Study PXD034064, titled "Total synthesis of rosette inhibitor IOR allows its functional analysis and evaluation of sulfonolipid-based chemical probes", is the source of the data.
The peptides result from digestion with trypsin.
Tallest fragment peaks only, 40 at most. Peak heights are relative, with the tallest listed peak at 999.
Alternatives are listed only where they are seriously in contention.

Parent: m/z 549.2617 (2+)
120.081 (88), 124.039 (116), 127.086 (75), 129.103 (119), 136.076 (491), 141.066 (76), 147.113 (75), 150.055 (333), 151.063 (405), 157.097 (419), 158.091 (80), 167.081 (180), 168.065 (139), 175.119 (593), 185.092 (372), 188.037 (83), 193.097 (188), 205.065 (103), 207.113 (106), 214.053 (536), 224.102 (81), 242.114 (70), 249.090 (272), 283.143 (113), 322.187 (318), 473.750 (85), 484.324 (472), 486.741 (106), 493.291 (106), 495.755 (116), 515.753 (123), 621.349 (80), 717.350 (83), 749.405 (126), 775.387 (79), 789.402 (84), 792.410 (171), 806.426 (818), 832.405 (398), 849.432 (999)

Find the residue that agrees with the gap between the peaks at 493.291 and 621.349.
With a residue mass of 128.059, glutamine (Q) matches the gap of 128.058.

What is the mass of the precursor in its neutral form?
1096.509 Da. Working: subtract the proton mass 1.00728 from the m/z, then multiply by 2.

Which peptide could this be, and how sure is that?
TM[+15.9949]GGNQK[+43.0058]FR (90%)

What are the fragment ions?
175.119 is y1 +R; 322.187 is y2 +F; 493.291 is y3 +K[+43.0058]; 621.349 is y4 +Q; 792.410 is y6 +GN; 849.432 is y7 +G; 249.090 is b2 +TM[+15.9949]; 158.091 is y1-NH3; 775.387 is y6-NH3; 832.405 is y7-NH3; 185.092 is b2-CH4SO; 242.114 is b3-CH4SO; 120.081 is immonium F

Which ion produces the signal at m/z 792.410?
Ion y6 is the peak at m/z 792.410: the last 6 residues (GNQKFR), charge 1+.

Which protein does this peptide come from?
40S ribosomal protein S8 (PTSG_03287, F2U4R4, Salpingoeca rosetta), residues 49 to 57.

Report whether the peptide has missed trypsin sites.
No, none.

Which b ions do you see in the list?
b2.